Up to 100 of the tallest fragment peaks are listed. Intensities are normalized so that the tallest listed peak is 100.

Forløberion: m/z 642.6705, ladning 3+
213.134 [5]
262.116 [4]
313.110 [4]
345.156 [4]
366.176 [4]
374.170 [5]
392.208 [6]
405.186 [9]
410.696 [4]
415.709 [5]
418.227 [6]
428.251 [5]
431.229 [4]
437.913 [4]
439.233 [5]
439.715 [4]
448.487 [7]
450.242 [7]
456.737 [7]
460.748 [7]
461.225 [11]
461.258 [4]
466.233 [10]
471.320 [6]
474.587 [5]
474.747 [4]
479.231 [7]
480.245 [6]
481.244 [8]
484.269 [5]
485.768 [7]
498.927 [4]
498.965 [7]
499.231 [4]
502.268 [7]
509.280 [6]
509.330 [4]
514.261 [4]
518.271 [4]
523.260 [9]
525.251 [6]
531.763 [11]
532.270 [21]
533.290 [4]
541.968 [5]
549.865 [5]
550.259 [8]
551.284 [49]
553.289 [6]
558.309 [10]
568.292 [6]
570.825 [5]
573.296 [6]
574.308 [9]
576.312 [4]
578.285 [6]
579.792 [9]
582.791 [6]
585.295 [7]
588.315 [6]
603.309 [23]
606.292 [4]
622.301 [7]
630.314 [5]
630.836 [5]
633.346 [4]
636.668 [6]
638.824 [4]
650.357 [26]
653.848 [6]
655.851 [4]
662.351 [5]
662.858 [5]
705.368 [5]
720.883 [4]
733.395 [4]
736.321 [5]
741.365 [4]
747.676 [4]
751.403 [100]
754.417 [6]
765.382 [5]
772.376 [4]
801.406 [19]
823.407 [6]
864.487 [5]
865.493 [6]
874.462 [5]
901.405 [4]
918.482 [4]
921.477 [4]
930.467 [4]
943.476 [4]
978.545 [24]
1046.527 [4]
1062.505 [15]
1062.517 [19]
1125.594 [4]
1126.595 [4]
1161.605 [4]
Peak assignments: int FN at 262.116 | b9-H2O²⁺ at 392.208 | b4 at 418.227 | int NITV at 428.251 | y4 at 450.242 | b10-NH3²⁺ at 466.233 | b10²⁺ at 474.747 | b6-H2O at 514.261 | b11-NH3²⁺ at 523.260 | b11²⁺ at 531.763 | b6 at 532.270 | y5 at 551.284 | b12-NH3²⁺ at 579.792 | b7-H2O at 585.295 | b12²⁺ at 588.315 | b7 at 603.309 | b13-NH3²⁺ at 630.314 | precursor-H2O³⁺ at 636.668 | b13²⁺ at 638.824 | y6 at 650.357 | y12-NH3²⁺ at 653.848 | y12²⁺ at 662.351 | y12²⁺ isotope at 662.858 | y7-H2O at 733.395 | y7 at 751.403 | b9 at 801.406 | y8 at 864.487 | y8 isotope at 865.493 | b10-H2O at 930.467 | y9 at 978.545 | b11 at 1062.517 | y10 at 1125.594 | y10 isotope at 1126.595
Call: TKSTGGAPTFNITVTMTAK (confidence 0.99)
Modifications: none | Elemental formula: C83H140N22O28S | Bond coverage: 10 of 18

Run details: Source species: Ovis aries. Protease used: trypsin. Spectra were acquired on timsTOF Pro.